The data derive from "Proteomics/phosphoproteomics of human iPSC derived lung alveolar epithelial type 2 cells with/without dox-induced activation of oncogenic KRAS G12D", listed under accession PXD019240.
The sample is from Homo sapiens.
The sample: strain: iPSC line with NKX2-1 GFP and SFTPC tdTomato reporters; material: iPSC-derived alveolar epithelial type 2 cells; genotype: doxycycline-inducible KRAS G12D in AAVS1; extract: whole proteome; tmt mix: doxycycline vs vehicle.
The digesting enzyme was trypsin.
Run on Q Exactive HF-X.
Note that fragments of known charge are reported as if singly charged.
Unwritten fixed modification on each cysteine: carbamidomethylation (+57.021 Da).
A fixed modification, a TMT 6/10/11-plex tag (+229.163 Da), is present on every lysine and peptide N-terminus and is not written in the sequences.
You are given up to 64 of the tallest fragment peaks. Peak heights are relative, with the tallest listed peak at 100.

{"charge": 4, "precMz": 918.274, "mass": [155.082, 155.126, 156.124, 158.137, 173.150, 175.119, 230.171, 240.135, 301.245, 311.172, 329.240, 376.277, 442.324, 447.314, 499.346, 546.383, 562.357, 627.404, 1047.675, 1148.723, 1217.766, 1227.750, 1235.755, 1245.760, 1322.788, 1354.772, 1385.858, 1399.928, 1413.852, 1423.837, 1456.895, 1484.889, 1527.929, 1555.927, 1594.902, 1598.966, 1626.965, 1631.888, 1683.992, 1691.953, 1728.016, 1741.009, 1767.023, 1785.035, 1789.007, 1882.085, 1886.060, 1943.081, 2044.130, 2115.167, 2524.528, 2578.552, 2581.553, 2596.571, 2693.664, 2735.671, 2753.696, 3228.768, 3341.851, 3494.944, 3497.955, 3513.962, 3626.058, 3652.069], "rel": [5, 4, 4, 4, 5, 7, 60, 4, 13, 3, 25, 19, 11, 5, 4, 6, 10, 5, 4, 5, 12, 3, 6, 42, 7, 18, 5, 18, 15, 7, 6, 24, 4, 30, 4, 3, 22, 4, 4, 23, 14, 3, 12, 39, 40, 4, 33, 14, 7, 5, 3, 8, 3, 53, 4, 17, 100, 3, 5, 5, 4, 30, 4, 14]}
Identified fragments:
* 376.277 = y1 +K
* 562.357 = y2 +W
* 1047.675 = y4 +QK
* 1148.723 = y5 +T
* 1235.755 = y6 +S
* 1322.788 = y7 +S
* 1423.837 = y8 +T
* 1594.902 = y10 +GN
* 1691.953 = y11 +P
* 1789.007 = y12 +P
* 1886.060 = y13 +P
* 1943.081 = y14 +G
* 2044.130 = y15 +T
* 2115.167 = y16 +A
* 3228.768 = y26
* 3341.851 = y27 +L
* 329.240 = b1 +V
* 442.324 = b2 +L
* 499.346 = b3 +G
* 627.404 = b4 +Q
* 1245.760 = b8
* 1413.852 = b10 +PA
* 1484.889 = b11 +A
* 1555.927 = b12 +A
* 1626.965 = b13 +A
* 1728.016 = b14 +T
* 1785.035 = b15 +G
* 1882.085 = b16 +P
* 1227.750 = b8-H2O
* 1767.023 = b15-H2O
* 301.245 = a1
* 1217.766 = a8
* 1385.858 = a10
* 1456.895 = a11
* 1527.929 = a12
* 1598.966 = a13
* 155.082 = int. GP
* 240.135 = int. PAA
* 311.172 = int. PAAA
* 230.171 = intact tag
Interpretation: VLGQSSSKPAAAATGPPPGNTSSTQKWK, probability 99%
Molecular formula: C151[13C]16H273N39[15N]4O48
Calculated mass: 3669.0661 Da
Backbone bonds with an ion: 21 of 27
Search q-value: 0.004
Source protein: Activity-dependent neuroprotector homeobox protein (ADNP, Q9H2P0)
Protein's organism: Homo sapiens
Observed mass: 3669.067 Da